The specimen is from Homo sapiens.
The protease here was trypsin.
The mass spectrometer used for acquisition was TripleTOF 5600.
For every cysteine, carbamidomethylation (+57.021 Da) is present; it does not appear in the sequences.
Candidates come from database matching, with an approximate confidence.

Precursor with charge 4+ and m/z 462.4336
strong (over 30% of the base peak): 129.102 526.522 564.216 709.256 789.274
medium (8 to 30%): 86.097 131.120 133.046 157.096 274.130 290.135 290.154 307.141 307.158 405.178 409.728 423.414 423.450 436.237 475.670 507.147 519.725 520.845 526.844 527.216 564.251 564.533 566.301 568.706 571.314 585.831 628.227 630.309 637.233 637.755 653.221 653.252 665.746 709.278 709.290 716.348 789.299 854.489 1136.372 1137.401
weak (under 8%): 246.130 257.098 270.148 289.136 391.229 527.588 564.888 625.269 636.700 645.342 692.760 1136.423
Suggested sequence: GVLCSGHGECHCGECK, 99%
Modified residues: only the fixed ones
Elemental formula: C70H111N25O26S4
Monoisotopic mass: 1845.7015 Da
Precursor mass error: +2.1 ppm
Matched intensity: 53%
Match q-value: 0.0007
From protein: Integrin beta-5 (ITGB5, P18084)
Species: Homo sapiens
Residues whose order the peaks leave open: G1-V2, G8-E9, C10-E14, C15-K16
Assigned peaks:
86.097: imm L/I
129.102: a(2)
157.096: b(2)
289.136: y(2)-H2O
307.141: y(2)
423.414: y(14)^4+
475.670: y(7)^2+
526.522: y(13)^3+
564.216: y(14)^3+
568.706: y(9)^2+
628.227: y(10)-H2O^2+
637.233: y(10)^2+
665.746: y(11)^2+
709.256: y(12)^2+
789.274: y(13)^2+
1136.372: y(9)